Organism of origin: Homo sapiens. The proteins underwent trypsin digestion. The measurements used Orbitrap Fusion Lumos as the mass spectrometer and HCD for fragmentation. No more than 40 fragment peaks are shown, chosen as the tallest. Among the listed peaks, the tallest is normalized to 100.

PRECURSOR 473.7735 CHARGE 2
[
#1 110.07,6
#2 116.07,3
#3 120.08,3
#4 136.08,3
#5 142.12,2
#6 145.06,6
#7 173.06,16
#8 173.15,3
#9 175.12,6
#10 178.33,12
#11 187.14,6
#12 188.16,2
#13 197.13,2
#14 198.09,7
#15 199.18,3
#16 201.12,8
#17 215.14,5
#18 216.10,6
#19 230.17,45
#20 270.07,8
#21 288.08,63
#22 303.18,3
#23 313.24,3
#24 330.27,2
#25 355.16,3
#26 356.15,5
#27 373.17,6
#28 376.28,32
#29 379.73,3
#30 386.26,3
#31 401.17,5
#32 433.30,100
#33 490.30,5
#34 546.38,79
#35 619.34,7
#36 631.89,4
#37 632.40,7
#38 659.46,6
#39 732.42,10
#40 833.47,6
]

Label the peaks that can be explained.
y1 +K[TMT6plex] (376.28) | y2 +G (433.30) | y3 +L (546.38) | y4 +I (659.46) | b2 +DG (173.06) | b3 +D (288.08) | b4 +I (401.17) | b3-H2O (270.07) | a2 (145.06) | a4 (373.17) | tag ion (230.17)

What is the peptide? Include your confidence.
DGDILGK[TMT6plex]
ID confidence: high, 98%

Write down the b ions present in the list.
b2, b3 and b4.